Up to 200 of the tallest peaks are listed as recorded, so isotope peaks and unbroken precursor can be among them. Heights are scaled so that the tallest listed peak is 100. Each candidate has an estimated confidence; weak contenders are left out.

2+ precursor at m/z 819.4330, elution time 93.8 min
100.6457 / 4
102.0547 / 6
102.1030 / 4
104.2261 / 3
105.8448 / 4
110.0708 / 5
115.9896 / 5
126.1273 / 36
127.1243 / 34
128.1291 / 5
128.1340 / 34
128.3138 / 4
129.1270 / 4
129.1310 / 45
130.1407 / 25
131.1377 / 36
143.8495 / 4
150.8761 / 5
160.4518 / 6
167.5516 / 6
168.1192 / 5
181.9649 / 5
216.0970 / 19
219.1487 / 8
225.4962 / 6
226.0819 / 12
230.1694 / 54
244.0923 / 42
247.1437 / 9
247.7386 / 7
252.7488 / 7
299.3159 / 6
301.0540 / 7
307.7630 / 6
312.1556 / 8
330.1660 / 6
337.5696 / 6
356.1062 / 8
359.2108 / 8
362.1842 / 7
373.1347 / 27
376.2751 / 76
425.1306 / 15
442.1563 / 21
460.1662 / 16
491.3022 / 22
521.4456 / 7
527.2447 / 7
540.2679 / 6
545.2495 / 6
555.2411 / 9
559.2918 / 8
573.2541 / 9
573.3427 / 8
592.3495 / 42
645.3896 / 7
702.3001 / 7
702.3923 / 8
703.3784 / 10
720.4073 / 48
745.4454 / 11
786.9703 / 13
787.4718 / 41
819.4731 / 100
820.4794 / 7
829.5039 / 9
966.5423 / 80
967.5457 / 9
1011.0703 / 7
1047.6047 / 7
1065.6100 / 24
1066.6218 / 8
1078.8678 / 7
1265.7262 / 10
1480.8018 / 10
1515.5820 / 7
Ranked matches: {"NEESLVFVQTDK[TMT6plex]": "secure"}
Mods: a TMT 6/10/11-plex tag on K12 | Molecular formula: C69[13C]4H117N16[15N]O25 | Calculated mass: 1636.8511 Da | Error: +0.2 ppm | Bonds covered: 9 of 11 | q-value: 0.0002 | Measured neutral mass: 1636.851 Da
Assignments: 966.5423 = y6 | 376.2751 = y1 | 230.1694 = whole tag | 720.4073 = y4 | 129.1310 = reporter | 244.0923 = b2 | 592.3495 = y3 | 131.1377 = reporter | 126.1273 = reporter | 127.1243 = reporter | 128.1340 = reporter | 373.1347 = b3 | 130.1407 = reporter | 1065.6100 = y7 | 491.3022 = y2 | 442.1563 = b4-H2O | 216.0970 = a2 | 460.1662 = b4 | 226.0819 = b2-H2O | 703.3784 = y4-NH3 | 1265.7262 = y9 | 967.5457 = y6 isotope | 247.1437 = int(VF) | 573.2541 = b5 | 555.2411 = b5-H2O | 356.1062 = b3-NH3 | 219.1487 = int(VF-CO) | 702.3923 = y4-H2O | 1066.6218 = y7 isotope | 312.1556 = int(ESL-H2O) | 1047.6047 = y7-H2O | 330.1660 = int(ESL) | 102.0547 = immonium E | 128.1291 = reporter | 129.1270 = reporter

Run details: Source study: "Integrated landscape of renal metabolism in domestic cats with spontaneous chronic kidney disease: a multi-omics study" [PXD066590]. Organism of origin: Felis catus. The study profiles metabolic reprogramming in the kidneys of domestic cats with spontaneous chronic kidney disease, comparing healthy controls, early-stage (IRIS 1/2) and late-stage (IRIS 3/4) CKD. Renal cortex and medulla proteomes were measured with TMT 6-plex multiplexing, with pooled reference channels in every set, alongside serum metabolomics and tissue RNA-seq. Conditions of this sample: material: kidney cortex. The digest was prepared with trypsin. The experiment used Orbitrap Fusion Lumos as its mass spectrometer.